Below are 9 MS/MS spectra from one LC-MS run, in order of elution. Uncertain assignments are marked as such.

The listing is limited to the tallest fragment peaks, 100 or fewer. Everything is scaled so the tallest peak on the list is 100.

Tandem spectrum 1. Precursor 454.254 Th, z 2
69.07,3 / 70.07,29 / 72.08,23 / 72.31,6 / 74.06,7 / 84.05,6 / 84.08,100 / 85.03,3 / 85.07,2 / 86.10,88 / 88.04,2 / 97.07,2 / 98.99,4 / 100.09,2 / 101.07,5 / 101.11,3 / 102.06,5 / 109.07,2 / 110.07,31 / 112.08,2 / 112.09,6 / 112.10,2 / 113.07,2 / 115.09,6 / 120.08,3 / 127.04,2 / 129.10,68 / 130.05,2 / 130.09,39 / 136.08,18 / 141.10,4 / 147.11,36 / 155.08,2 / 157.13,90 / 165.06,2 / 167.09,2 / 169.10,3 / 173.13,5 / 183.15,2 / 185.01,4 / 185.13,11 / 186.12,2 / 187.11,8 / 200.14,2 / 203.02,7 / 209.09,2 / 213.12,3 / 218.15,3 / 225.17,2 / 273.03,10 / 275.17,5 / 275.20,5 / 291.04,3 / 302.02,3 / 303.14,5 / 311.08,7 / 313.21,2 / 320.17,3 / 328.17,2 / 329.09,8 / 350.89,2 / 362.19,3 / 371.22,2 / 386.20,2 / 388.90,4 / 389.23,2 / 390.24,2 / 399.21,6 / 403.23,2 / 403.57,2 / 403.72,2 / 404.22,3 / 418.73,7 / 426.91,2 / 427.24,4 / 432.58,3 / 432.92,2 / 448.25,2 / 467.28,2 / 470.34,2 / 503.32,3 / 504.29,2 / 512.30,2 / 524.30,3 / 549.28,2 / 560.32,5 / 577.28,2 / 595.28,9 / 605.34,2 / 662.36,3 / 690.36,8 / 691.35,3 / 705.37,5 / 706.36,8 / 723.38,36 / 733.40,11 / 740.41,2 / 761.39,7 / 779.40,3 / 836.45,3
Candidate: AIYREGAK (very strong, 99%)
Modifications: none | Formula: C40H66N12O12 | Neutral mass: 906.493 Da
Interpreted peaks: 147.11: y1, 218.15: y2, 275.17: y3, 404.22: y4, 560.32: y5, 723.38: y6, 362.19: y6^2+, 418.73: y7^2+, 185.13: b2, 504.29: b4, 690.36: b6, 761.39: b7, 129.10: y1-H2O, 130.09: y1-NH3, 200.14: y2-H2O, 386.20: y4-H2O, 705.37: y6-H2O, 706.36: y6-NH3, 157.13: a2, 662.36: a6, 733.40: a7, 320.17: YR internal, 84.05: immonium E-H2O, 84.08: immonium K-NH3, 86.10: immonium L/I, 101.11: immonium K, 102.06: immonium E, 112.09: immonium R-NH3, 136.08: immonium Y

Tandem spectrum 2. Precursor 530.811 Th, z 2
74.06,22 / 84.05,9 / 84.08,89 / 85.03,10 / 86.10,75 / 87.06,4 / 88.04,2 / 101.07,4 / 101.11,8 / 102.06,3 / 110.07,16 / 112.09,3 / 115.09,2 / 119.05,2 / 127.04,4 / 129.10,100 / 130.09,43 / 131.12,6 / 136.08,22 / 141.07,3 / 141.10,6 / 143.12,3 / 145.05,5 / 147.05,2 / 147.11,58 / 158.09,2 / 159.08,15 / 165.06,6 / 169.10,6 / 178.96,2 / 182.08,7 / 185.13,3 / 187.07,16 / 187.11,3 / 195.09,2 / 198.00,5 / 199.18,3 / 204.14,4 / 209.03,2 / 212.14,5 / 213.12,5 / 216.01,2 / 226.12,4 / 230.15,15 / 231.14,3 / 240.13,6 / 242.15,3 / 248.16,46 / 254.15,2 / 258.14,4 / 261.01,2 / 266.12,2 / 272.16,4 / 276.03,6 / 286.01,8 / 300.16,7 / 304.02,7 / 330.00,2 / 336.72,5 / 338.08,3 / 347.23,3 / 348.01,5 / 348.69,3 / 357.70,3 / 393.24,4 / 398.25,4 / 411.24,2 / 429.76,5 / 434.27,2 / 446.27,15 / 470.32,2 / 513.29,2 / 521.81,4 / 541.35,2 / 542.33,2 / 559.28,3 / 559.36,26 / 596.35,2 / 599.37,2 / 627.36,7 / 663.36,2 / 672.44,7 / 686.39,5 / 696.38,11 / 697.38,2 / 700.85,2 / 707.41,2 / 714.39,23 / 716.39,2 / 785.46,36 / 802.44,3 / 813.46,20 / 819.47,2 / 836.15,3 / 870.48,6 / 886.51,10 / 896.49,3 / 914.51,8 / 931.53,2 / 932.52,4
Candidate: LQRTGASVTK (very strong, 99%)
Modifications: none | Formula: C44H81N15O15 | Neutral mass: 1059.607 Da
Interpreted peaks: 147.11: y1, 248.16: y2, 347.23: y3, 434.27: y4, 819.47: y8, 242.15: b2, 398.25: b3, 627.36: b6, 714.39: b7, 357.70: b7^2+, 813.46: b8, 914.51: b9, 129.10: y1-H2O, 130.09: y1-NH3, 230.15: y2-H2O, 231.14: y2-NH3, 802.44: y8-NH3, 696.38: b7-H2O, 348.69: b7-H2O^2+, 599.37: a6, 686.39: a7, 785.46: a8, 886.51: a9, 521.81: prec-H2O^2+, 240.13: ASV-H2O internal, 258.14: ASV internal, 74.06: immonium T, 84.05: immonium Q-NH3, 84.08: immonium K-NH3, 86.10: immonium L/I, 101.07: immonium Q, 101.11: immonium K, 112.09: immonium R-NH3

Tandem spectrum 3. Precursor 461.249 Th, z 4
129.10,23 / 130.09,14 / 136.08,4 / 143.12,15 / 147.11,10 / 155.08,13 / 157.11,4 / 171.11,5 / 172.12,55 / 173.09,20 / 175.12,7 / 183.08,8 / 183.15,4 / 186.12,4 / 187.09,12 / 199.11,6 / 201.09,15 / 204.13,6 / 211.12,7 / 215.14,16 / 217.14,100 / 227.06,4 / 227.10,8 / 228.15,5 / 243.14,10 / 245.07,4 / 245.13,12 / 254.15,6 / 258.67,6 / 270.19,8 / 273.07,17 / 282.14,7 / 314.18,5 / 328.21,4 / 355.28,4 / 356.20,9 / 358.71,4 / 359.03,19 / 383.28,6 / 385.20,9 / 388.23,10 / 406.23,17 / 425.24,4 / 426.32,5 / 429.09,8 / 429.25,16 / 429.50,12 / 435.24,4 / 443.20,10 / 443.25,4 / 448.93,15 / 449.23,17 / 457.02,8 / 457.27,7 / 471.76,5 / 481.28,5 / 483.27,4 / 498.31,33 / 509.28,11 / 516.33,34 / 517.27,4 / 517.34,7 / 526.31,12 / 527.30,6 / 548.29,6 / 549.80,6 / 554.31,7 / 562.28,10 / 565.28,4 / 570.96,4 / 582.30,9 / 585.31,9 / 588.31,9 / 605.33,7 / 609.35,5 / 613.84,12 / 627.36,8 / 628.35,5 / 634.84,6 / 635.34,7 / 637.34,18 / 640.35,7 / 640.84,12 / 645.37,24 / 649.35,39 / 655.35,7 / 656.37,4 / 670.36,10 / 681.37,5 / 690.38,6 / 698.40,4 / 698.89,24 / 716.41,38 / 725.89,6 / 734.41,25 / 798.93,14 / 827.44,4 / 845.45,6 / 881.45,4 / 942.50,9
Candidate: MIEAVARQPEAEGRVGK at M+1 (very strong, 99%)
Modifications: none | Formula: C77H133N25O25S | Neutral mass: 1840.967 Da (M+1 peak)
Interpreted peaks: 147.11: y1, 204.13: y2, 516.33: y5, 258.67: y5^2+, 645.37: y6, 716.41: y7, 358.71: y7^2+, 845.45: y8, 942.50: y9, 471.76: y9^2+, 613.84: y11^2+, 649.35: y12^2+, 698.89: y13^2+, 734.41: y14^2+, 798.93: y15^2+, 245.13: b2, 129.10: y1-H2O, 130.09: y1-NH3, 186.12: y2-H2O, 627.36: y6-H2O, 698.40: y7-H2O, 827.44: y8-H2O, 640.35: y12-H2O^2+, 640.84: y12-NH3^2+, 690.38: y13-NH3^2+, 725.89: y14-NH3^2+, 217.14: a2, 356.20: ARQ internal

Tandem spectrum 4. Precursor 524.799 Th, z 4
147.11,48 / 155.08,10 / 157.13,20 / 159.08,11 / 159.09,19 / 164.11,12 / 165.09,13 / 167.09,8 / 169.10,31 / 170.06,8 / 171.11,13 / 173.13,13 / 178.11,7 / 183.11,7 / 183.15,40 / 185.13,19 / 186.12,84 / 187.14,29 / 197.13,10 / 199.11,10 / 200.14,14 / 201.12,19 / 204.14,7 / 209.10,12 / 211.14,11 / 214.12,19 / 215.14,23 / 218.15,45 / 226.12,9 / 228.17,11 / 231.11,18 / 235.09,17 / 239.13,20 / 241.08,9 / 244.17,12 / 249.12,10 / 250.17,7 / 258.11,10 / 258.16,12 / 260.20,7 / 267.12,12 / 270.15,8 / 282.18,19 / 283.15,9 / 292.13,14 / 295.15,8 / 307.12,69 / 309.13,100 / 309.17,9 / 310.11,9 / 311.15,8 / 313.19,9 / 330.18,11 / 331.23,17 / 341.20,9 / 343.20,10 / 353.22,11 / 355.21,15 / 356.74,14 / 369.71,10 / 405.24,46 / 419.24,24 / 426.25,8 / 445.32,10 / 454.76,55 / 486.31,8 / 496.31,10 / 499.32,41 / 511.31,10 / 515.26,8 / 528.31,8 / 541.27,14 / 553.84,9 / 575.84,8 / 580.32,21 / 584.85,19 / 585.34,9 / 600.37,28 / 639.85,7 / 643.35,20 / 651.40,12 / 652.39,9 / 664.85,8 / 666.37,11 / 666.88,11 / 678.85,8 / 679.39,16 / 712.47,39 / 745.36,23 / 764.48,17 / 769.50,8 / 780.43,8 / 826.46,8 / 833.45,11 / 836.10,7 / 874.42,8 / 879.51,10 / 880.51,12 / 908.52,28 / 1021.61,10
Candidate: VKDPLVRLANIEGFDAHAK at M+3 (very strong, 99%)
Modifications: none | Formula: C94H153N27O27 | Neutral mass: 2095.167 Da (M+3 peak)
Interpreted peaks: 147.11: y1, 218.15: y2, 355.21: y3, 178.11: y3^2+, 426.25: y4, 541.27: y5, 745.36: y7, 249.12: y7^3+, 874.42: y8, 228.17: b2, 343.20: b3, 553.84: b10^2+, 580.32: b16^3+, 200.14: y2-H2O, 201.12: y2-NH3, 211.14: b2-NH3

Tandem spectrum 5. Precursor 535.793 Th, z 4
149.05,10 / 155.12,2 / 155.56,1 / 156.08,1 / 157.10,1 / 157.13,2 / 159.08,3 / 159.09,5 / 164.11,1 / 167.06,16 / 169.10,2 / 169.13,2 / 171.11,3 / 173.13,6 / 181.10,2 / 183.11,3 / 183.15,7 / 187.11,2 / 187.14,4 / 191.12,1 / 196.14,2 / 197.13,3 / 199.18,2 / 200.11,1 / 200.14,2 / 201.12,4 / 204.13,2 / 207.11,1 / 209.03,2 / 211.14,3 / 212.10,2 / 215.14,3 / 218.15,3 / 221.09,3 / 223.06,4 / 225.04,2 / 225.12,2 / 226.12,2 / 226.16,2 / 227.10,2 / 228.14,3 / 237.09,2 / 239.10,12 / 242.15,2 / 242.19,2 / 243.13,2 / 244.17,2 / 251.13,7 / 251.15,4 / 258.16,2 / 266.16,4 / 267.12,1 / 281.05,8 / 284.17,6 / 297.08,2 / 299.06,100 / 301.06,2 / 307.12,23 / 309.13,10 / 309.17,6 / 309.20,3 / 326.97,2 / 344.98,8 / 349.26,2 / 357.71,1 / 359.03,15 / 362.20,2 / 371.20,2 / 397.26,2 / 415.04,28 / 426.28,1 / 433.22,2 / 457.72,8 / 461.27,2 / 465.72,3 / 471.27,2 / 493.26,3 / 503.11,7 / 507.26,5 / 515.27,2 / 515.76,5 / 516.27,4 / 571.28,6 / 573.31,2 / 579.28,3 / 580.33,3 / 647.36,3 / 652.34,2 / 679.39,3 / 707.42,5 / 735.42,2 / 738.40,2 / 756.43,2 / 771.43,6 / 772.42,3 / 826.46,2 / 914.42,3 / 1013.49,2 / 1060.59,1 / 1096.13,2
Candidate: LNMRHFDVQLIGGM(+15.99)ILHK at M+2 (strong, 90%)
Modifications: oxidation on M14 | Formula: C95H156N28O24S2 | Neutral mass: 2139.143 Da (M+2 peak)
Interpreted peaks: 284.17: y2, 397.26: y3, 771.43: y7, 228.14: b2, 515.27: b4, 652.34: b5, 914.42: b7, 457.72: b7^2+, 1013.49: b8, 507.26: b8^2+, 571.28: b9^2+, 266.16: y2-H2O, 707.42: y7-CH4SO, 200.14: a2, 516.27: b4 isotope

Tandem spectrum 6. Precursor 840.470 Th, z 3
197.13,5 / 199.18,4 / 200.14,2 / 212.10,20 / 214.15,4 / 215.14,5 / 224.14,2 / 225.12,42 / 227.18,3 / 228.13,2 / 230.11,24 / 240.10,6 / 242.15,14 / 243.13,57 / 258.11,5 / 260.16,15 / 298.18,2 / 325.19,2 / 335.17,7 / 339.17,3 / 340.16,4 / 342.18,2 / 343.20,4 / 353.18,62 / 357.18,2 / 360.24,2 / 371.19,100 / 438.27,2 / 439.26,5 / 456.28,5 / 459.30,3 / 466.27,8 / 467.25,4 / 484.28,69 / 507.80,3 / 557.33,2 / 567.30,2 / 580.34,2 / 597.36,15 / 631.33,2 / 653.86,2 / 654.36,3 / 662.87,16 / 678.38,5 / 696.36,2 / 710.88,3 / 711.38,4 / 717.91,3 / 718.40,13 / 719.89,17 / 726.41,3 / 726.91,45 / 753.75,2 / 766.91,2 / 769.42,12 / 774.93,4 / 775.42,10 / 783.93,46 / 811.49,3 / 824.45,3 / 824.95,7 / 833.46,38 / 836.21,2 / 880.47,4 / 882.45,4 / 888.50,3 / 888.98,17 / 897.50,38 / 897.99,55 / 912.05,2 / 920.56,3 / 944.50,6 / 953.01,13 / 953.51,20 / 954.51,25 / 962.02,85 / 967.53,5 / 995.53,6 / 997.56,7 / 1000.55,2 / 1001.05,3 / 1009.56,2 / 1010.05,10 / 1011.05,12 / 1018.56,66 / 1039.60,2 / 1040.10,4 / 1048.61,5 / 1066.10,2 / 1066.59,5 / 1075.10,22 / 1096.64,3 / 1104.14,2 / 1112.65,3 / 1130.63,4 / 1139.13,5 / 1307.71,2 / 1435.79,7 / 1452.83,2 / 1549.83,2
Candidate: (+27.99)-ITQLIEQVNPGGQVWNVRVGRK (strong, 85%)
Modifications: formylation on the N-terminus | Formula: C111H183N35O32 | Neutral mass: 2518.388 Da
Interpreted peaks: 360.24: y3, 459.30: y4, 507.80: y8^2+, 557.33: y9^2+, 678.38: y12^2+, 1452.83: y13, 726.91: y13^2+, 783.93: y14^2+, 833.46: y15^2+, 897.50: y16^2+, 962.02: y17^2+, 1018.56: y18^2+, 1075.10: y19^2+, 1139.13: y20^2+, 243.13: b2, 371.19: b3, 484.28: b4, 597.36: b5, 726.41: b6, 811.49: y7-NH3, 1096.64: y9-NH3, 1435.79: y13-NH3, 718.40: y13-NH3^2+, 1549.83: y14-NH3, 775.42: y14-NH3^2+, 824.95: y15-NH3^2+, 888.98: y16-NH3^2+, 953.01: y17-H2O^2+, 1009.56: y18-H2O^2+, 1010.05: y18-NH3^2+, 1066.10: y19-H2O^2+, 1066.59: y19-NH3^2+, 1130.63: y20-NH3^2+, 225.12: b2-H2O, 353.18: b3-H2O, 466.27: b4-H2O, 467.25: b4-NH3, 580.34: b5-NH3, 215.14: a2, 343.20: a3, 456.28: a4, 199.18: LI-CO internal, 200.14: QV-CO internal, 212.10: NP internal, 214.15: QL-CO internal, 227.18: LI internal, 228.13: QV internal, 230.11: TQ internal, 240.10: EQ-H2O internal, 242.15: QL internal, 258.11: EQ internal, 339.17: EQV-H2O internal, 340.16: PGGQ internal, 342.18: QVN internal, 357.18: EQV internal, 953.51: y17-H2O^2+ isotope

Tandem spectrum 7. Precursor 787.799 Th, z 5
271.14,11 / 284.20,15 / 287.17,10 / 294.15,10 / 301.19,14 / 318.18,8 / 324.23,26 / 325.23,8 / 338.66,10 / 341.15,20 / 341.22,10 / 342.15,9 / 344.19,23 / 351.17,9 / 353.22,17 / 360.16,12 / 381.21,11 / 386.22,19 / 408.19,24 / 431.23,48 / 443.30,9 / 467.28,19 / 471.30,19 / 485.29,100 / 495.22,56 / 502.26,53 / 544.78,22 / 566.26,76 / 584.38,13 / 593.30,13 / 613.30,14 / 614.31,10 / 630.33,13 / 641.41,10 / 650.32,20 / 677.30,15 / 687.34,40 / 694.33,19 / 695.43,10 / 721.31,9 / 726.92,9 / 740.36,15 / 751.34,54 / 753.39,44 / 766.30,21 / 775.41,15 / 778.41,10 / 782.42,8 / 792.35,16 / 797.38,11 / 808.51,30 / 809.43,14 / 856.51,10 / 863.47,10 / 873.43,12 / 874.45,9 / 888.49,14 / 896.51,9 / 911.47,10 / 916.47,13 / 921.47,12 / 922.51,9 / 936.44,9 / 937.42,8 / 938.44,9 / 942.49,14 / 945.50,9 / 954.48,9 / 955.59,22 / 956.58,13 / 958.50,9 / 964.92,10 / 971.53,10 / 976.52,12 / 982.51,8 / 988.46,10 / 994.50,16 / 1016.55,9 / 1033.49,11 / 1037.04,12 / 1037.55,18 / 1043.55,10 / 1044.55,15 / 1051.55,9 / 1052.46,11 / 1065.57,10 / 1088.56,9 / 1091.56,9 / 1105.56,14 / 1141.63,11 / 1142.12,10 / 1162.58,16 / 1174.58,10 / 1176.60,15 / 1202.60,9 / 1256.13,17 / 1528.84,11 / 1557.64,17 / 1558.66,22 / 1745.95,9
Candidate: AWKVPILFLGLSLPEHGYHAPNEYFDWGQASGGM(+15.99)K at M+3 (strong, 85%)
Modifications: oxidation on M34 | Formula: C185H263N45O49S | Neutral mass: 3933.959 Da (M+3 peak)
Interpreted peaks: 294.15: y2, 351.17: y3, 408.19: y4, 495.22: y5, 566.26: y6, 694.33: y7, 751.34: y8, 937.42: y9, 1052.46: y10, 936.44: y25^3+, 386.22: b3, 485.29: b4, 695.43: b6, 808.51: b7, 955.59: b8, 287.17: y3-CH4SO, 344.19: y4-CH4SO, 431.23: y5-CH4SO, 502.26: y6-CH4SO, 630.33: y7-CH4SO, 677.30: y7-NH3, 338.66: y7-H2O^2+, 687.34: y8-CH4SO, 873.43: y9-CH4SO, 988.46: y10-CH4SO, 467.28: b4-H2O, 284.20: LGL internal, 318.18: FLG internal, 324.23: PIL internal, 325.23: KVP internal, 341.15: PNE internal, 471.30: PILF internal, 584.38: PILFL internal, 721.31: PEHGYH internal

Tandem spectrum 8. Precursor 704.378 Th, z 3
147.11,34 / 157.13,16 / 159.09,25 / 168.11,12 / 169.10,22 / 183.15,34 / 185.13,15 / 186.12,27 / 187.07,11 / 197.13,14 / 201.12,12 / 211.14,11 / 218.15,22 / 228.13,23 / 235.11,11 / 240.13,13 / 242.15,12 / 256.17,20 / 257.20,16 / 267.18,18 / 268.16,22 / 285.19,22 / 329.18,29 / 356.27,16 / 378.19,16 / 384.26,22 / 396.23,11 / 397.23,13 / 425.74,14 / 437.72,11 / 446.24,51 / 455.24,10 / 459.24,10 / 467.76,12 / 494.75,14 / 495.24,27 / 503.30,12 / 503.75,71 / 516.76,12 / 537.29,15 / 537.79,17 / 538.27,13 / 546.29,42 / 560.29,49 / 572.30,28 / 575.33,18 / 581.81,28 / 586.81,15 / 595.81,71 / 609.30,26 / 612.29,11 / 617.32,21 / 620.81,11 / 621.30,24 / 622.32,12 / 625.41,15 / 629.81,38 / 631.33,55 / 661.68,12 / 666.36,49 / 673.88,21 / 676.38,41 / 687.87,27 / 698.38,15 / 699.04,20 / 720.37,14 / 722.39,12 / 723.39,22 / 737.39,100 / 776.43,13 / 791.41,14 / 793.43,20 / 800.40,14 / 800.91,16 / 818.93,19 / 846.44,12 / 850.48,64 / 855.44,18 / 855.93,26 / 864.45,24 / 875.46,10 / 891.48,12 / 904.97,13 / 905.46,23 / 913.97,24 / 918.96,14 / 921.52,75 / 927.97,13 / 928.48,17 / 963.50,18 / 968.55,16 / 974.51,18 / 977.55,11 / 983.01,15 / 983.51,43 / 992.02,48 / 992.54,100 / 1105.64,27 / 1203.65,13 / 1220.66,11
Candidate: KGVVQILDDLAALAYREAK plus a calcium ion in place of two protons (+37.947 Da), site not determined (strong, 90%)
Neutral mass: 2110.112 Da
Interpreted peaks: 147.11: y1, 218.15: y2, 503.30: y4, 666.36: y5, 737.39: y6, 850.48: y7, 425.74: y7^2+, 921.52: y8, 1105.64: y10, 1220.66: y11, 800.40: y14^2+, 864.45: y15^2+, 913.97: y16^2+, 963.50: y17^2+, 992.02: y18^2+, 661.68: y18^3+, 186.12: b2, 285.19: b3, 384.26: b4, 625.41: b6, 446.24: b8^2+, 503.75: b9^2+, 560.29: b10^2+, 595.81: b11^2+, 631.33: b12^2+, 687.87: b13^2+, 723.39: b14^2+, 983.01: b18^2+, 201.12: y2-NH3, 329.18: y3-H2O, 720.37: y6-NH3, 1203.65: y11-NH3, 791.41: y14-H2O^2+, 855.44: y15-H2O^2+, 855.93: y15-NH3^2+, 904.97: y16-H2O^2+, 905.46: y16-NH3^2+, 983.51: y18-NH3^2+, 168.11: b2-H2O, 169.10: b2-NH3, 267.18: b3-H2O, 268.16: b3-NH3, 437.72: b8-NH3^2+, 494.75: b9-H2O^2+, 495.24: b9-NH3^2+, 586.81: b11-H2O^2+, 622.32: b12-H2O^2+, 257.20: a3, 356.27: a4, 698.38: prec-H2O^3+, 157.13: LA-CO internal, 185.13: LA internal, 228.13: VQ internal, 235.11: AY internal, 242.15: QI internal, 256.17: GVV internal, 800.91: y14^2+ isotope

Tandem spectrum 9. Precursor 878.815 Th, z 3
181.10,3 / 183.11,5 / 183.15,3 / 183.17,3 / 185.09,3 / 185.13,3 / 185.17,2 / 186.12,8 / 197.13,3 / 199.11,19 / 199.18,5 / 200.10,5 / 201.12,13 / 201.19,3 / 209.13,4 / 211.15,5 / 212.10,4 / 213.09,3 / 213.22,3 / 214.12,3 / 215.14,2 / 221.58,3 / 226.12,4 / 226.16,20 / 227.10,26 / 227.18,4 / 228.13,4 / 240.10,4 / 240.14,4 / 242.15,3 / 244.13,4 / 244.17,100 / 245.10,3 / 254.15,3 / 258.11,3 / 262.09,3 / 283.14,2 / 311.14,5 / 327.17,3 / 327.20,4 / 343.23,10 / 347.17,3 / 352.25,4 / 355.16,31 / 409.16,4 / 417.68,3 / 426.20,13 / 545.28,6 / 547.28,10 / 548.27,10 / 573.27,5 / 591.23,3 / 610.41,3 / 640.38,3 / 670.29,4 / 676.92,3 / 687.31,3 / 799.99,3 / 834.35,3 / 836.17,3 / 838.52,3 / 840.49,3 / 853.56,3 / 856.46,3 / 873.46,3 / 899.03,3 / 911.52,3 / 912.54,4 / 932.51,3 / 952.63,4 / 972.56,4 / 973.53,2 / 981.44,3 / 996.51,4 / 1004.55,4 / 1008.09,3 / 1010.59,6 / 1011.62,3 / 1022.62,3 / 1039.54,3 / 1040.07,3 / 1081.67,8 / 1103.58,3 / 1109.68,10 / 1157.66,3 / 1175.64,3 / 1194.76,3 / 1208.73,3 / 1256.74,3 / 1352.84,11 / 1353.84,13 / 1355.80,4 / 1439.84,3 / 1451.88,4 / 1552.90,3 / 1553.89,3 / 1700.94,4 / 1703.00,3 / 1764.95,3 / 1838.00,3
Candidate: VTPEQAFN(+0.98)M(+15.99)FVSALEVARLAVVPK at M+1 (moderate, 70%) / VTPEQAFNM(+15.99)FVSALEVARLAVVPK at M+2 (very weak, 20%)
Deamidation and a 13C precursor both add about 1 Da.
Neutral mass: 2633.423 Da (M+1 peak)
Interpreted peaks, taking the likeliest candidate: 244.17: y2, 343.23: y3, 853.56: y8, 952.63: y9, 1081.67: y10, 1194.76: y11, 1352.84: y13, 676.92: y13^2+, 799.99: y15^2+, 1004.55: y18^2+, 1040.07: y19^2+, 201.12: b2, 226.16: y2-H2O, 183.11: b2-H2O, 347.17: QAF internal, 355.16: PEQ internal, 426.20: PEQA internal, 573.27: PEQAF internal, 1353.84: y13 isotope

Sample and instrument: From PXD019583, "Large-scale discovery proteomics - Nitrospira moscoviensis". Derived from Nitrospira moscoviensis. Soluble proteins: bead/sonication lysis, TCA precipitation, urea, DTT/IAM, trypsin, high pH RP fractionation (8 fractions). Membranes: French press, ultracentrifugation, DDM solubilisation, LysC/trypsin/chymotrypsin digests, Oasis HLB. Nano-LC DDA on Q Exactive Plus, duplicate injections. Sample conditions: strain: M-1; genome: NZ_CP011801.1; material: cells; medium: NOB mineral salts medium with nitrite; setting: membrane bioreactor, steady state; extract: membrane protein fraction (DDM solubilised). The proteins were cleaved with trypsin.